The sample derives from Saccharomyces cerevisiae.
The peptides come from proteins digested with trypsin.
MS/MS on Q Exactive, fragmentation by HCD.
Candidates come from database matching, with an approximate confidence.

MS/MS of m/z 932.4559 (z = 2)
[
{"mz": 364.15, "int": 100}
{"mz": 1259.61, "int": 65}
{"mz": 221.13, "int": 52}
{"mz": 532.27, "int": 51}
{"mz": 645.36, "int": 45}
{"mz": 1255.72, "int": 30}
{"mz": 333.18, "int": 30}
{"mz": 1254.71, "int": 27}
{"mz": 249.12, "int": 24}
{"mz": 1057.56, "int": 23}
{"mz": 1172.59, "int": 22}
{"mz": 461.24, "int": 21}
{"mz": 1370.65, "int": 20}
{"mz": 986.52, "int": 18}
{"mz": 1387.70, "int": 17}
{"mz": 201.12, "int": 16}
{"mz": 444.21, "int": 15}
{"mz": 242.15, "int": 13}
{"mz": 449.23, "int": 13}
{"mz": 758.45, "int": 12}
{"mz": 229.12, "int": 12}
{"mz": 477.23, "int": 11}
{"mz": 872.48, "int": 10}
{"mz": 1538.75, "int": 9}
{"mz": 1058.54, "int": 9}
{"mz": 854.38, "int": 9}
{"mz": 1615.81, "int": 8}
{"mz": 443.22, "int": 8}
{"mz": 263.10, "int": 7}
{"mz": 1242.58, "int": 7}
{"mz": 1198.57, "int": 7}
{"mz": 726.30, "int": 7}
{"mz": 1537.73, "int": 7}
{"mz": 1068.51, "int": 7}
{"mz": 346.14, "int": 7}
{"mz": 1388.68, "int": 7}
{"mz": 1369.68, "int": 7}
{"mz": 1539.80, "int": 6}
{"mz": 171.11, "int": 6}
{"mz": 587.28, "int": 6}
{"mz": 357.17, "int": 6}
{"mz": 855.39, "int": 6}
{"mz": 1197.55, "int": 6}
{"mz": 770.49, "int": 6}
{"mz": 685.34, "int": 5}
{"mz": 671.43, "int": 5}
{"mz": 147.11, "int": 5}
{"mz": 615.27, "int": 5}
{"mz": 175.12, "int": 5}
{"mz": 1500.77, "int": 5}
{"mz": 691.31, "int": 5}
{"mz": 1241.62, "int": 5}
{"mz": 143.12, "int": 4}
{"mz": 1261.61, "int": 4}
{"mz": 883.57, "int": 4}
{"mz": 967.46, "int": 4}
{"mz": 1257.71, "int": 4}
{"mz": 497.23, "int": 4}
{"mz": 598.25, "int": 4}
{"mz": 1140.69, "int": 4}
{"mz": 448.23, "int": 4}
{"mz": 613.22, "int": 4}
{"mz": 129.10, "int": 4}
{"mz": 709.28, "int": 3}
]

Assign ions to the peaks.
147.11 is y1 +K | 333.18 is y3 +GE | 461.24 is y4 +Q | 532.27 is y5 +A | 645.36 is y6 +L | 758.45 is y7 +I | 872.48 is y8 +N | 986.52 is y9 +N | 1057.56 is y10 +A | 1172.59 is y11 +D | 1259.61 is y12 +S | 1387.70 is y13 +Q | 1500.77 is y14 +L | 1615.81 is y15 +D | 249.12 is b2 +TF | 364.15 is b3 +D | 477.23 is b4 +L | 129.10 is y1-H2O | 443.22 is y4-H2O | 444.21 is y4-NH3 | 1241.62 is y12-H2O | 1242.58 is y12-NH3 | 1369.68 is y13-H2O | 1370.65 is y13-NH3 | 685.34 is y13-H2O²⁺ | 346.14 is b3-H2O | 587.28 is b5-H2O | 221.13 is a2 | 201.12 is internal-DL-CO | 229.12 is internal-DL | 242.15 is internal-LQ | 263.10 is internal-FD

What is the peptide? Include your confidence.
TFDLQSDANNILAQGEK 0.99